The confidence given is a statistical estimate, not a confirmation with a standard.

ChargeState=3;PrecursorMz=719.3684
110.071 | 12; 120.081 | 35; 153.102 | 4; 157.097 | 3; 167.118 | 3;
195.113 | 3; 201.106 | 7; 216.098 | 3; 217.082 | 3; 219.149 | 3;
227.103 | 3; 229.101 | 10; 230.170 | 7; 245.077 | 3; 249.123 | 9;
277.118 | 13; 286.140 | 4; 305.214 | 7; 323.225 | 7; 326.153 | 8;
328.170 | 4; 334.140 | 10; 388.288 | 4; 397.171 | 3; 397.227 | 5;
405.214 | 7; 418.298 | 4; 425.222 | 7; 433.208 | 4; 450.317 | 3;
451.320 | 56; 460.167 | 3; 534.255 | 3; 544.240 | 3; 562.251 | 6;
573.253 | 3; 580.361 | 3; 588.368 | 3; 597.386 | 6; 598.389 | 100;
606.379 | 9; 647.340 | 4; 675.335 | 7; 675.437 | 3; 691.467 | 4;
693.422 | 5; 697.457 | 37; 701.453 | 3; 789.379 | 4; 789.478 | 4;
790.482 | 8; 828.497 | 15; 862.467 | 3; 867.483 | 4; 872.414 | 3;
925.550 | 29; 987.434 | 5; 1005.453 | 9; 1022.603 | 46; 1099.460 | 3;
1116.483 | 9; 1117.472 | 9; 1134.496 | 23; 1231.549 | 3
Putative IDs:
1. FEGVELNTDEPPMVFK(+304.21) | confident, 99%
PTMs: a TMTpro tag on K16
Calculated mass: 2155.0832 Da
Precursor mass error: +0.1 ppm
Intensity explained: 82%
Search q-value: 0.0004
Species: Rattus norvegicus
Order taken from the database: F1-E2, T8-D9
Fragment annotation:
ion	m/z
imm(F)	120.081
int(GV)	157.097
int(PP-CO)	167.118
int(PP)	195.113
int(PM-CO)	201.106
int(NT)	216.098
int(TD)	217.082
int(EP)	227.103
int(PM)	229.101
int(DE)	245.077
a2	249.123
b2	277.118
int(EGV)	286.140
whole tag	305.214
int(PPM)	326.153
int(PMV)	328.170
b3	334.140
a4	405.214
int(PPMV)	425.222
b4	433.208
y1	451.320
int(NTDE)	460.167
a5	534.255
b5-H2O	544.240
b5	562.251
y2	598.389
a6	647.340
b6	675.335
y3	697.457
b7	789.379
y4	828.497
b8-H2O	872.414
y5	925.550
b9-H2O	987.434
b9	1005.453
y6	1022.603
b10-H2O	1116.483
b10-NH3	1117.472
b10	1134.496
b11	1231.549

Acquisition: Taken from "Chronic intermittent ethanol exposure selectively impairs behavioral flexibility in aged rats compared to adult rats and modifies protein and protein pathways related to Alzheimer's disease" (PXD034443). Derived from Rattus norvegicus. Sample conditions: material: hippocampus; time: young adult (8 weeks old at start); tmt mix: ethanol gavage and water gavage rats; fraction: 15. The enzyme used for digestion was trypsin. Mass spectrometer used: Q Exactive HF.